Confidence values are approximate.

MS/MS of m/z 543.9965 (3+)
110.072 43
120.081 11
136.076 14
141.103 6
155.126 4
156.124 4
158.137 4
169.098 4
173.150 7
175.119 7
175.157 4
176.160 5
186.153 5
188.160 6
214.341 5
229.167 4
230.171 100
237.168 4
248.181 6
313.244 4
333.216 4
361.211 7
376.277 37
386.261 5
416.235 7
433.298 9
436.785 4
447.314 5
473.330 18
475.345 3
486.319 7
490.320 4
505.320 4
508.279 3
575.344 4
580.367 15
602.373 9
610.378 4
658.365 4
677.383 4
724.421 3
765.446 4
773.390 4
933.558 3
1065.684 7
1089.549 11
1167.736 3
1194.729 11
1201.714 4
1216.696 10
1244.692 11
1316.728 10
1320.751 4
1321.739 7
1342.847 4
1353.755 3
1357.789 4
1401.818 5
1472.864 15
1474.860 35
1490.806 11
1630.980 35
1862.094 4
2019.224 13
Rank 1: [TMT6plex]-MFK[TMT6plex]QFNK[TMT6plex]
Estimated probability: 90%
Monoisotopic mass: 1628.9681 Da; Cleavages seen: 5 of 6; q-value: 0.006
Annotation:
y1 +K[TMT6plex]	376.277
y2 +N	490.320
y4 +QF	765.446
b1 +[TMT6plex]-M	361.211
b2 +F	508.279
a1	333.216
immonium F	120.081
intact tag	230.171

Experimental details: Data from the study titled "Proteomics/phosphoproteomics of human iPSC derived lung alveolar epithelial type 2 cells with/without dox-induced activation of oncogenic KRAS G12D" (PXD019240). Sample from Homo sapiens. Sample conditions: strain: iPSC line with NKX2-1 GFP and SFTPC tdTomato reporters; material: iPSC-derived alveolar epithelial type 2 cells; genotype: doxycycline-inducible KRAS G12D in AAVS1; extract: whole proteome; tmt mix: doxycycline vs vehicle. The digesting enzyme was trypsin. Tandem mass spectra were obtained on Q Exactive HF-X. Note that fragments of known charge are reported as if singly charged.